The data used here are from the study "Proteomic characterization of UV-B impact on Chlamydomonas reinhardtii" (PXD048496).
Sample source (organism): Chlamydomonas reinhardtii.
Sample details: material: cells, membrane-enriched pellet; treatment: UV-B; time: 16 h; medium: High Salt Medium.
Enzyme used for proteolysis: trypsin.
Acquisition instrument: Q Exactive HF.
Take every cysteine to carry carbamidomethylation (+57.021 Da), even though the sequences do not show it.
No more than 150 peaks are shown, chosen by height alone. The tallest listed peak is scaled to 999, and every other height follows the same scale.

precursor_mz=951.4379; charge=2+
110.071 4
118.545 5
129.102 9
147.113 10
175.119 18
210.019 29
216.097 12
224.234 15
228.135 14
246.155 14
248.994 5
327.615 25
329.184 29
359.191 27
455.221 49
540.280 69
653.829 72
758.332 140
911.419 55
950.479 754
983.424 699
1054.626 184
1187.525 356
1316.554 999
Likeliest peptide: SGITNIEGFPCADYTTR
Est. probability: 0.90
Other contenders: nothing close
Elemental formula: C81H124N22O29S; Theoretical neutral mass: 1900.8625 Da; Precursor error: -0.7 ppm; Matched intensity: 63%; Measured neutral mass: 1900.861 Da; Residues the ladder does not order: S1-T4, N5-I6, G8-F9, P10-D13, Y14-T16
Interpreted peaks:
- y1, 175.119
- internal TN, 216.097
- internal NI, 228.135
- internal ITN, 329.184
- b4, 359.191
- b5-H2O, 455.221
- y4, 540.280
- y8, 983.424
- y10, 1187.525
- y11, 1316.554